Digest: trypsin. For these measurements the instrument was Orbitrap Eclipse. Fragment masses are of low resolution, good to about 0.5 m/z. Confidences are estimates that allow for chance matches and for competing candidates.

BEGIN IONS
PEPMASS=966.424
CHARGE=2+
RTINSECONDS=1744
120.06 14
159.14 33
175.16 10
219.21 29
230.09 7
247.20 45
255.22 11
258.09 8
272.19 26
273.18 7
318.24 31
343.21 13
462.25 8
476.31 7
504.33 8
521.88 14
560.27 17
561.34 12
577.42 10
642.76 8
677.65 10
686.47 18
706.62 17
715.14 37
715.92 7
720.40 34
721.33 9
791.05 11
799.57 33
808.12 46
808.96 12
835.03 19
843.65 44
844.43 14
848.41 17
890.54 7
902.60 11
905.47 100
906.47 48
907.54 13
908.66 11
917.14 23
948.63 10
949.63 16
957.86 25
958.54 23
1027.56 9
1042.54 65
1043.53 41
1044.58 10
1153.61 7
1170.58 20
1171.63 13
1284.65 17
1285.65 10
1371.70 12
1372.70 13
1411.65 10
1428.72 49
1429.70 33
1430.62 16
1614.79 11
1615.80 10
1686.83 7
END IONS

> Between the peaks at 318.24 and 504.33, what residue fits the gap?
It works out to 186.09, which fits tryptophan (W) (residue mass 186.08).

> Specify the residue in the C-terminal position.
Arginine, i.e. R.

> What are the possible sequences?
1) VFAWGSNQHGQC(+57.02)GC(+57.02)APR	almost certain

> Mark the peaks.
120.06  imm(F)
159.14  imm(W)
175.16  y1
219.21  a2
230.09  b2-NH3
247.20  b2
255.22  y2-NH3
272.19  y2
318.24  b3
343.21  y3
476.31  a4
504.33  b4
521.88  y9^2
560.27  y5
561.34  b5
642.76  y11^2
686.47  y12^2
715.14  y13^2
720.40  y6
721.33  y6 iso1
808.12  y14^2
843.65  y15^2
848.41  y7
890.54  b8
905.47  y8
906.47  y8 iso1
917.14  y16^2
1027.56  b9
1042.54  y9
1043.53  y9 iso1
1153.61  y10-NH3
1170.58  y10
1171.63  y10 iso1
1284.65  y11
1285.65  y11 iso1
1371.70  y12
1372.70  b12
1411.65  b13-H2O or y13-NH3
1428.72  y13
1614.79  y14
1615.80  y14 iso1